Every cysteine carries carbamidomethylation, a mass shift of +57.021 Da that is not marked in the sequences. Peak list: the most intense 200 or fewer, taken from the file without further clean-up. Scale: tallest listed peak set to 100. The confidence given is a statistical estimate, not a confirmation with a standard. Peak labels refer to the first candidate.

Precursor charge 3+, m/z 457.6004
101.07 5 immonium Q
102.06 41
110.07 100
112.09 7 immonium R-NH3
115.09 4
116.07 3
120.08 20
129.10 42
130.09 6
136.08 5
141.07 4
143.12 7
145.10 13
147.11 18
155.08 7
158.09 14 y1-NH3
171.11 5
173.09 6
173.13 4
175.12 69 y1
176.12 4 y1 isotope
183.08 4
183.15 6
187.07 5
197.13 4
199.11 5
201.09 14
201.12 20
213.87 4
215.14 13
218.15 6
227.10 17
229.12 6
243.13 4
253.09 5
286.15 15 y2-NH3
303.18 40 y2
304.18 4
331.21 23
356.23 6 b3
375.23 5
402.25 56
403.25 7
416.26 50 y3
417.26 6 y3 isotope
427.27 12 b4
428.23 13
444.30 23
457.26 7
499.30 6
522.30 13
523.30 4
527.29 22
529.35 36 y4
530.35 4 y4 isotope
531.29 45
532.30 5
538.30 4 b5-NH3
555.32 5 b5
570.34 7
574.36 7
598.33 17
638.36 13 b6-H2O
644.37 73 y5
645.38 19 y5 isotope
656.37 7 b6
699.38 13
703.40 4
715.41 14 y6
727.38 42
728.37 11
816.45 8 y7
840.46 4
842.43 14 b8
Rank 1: KLNAQTADLLQR
How sure: 90%
Alternatives: none
Calculated monoisotopic mass: 1369.7678 Da | Error: +8.5 ppm | Neutral mass: 1369.779 Da
Apparently also in the isolation window: AREAVAELEAGVR (3+, m/z 457.58): y3 331.21, y4 402.25, b4 428.23, b5 527.29, y5 531.29, b6 598.33, b7 727.38, b8 840.46

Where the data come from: The specimen is from Microbacterium sp. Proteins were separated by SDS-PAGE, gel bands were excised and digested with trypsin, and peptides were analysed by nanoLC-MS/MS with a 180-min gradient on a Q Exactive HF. Sample details: strain: HG3. Proteolysis: trypsin. The instrument was Q Exactive HF.